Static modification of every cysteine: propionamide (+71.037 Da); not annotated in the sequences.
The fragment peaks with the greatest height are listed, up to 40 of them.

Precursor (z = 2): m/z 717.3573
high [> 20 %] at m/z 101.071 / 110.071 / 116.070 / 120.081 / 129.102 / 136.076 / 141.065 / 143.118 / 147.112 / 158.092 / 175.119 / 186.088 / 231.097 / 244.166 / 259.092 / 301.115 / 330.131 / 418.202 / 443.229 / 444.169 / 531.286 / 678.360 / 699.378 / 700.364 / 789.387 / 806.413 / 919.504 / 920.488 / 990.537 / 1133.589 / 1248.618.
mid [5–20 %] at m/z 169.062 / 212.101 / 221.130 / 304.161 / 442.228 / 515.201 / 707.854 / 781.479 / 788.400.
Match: NADE[Methyl]AIQFINER - high
Mods: methylation on E4
Calculated monoisotopic mass: 1432.6947 Da
Precursor error: +3.8 ppm
Explained intensity: 67%
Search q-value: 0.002
Protein's organism: Bos taurus
Precursor neutral mass: 1432.700 Da
Order not fixed by the main ion series: N1-A2
Fragment assignments:
175.119,y1
304.161,y2
418.202,y3
531.286,y4
678.360,y5
806.413,y6
919.504,y7
990.537,y8
1133.589,y9
1248.618,y10
186.088,b2
301.115,b3
444.169,b4
515.201,b5
788.400,y6-H2O
789.387,y6-NH3
169.062,b2-NH3
158.092,a2
231.097,internal DE[Methyl]-CO
259.092,internal DE[Methyl]
330.131,internal ADE[Methyl]
101.071,immonium Q
120.081,immonium F

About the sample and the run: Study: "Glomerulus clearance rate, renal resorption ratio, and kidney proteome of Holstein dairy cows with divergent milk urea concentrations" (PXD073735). Sample organism: Bos taurus. The sample: strain: German Holstein; material: kidney cortex and medulla; medium: total mixed ration, 15% crude protein. Proteins were proteolysed with trypsin. Acquired on Q Exactive HF.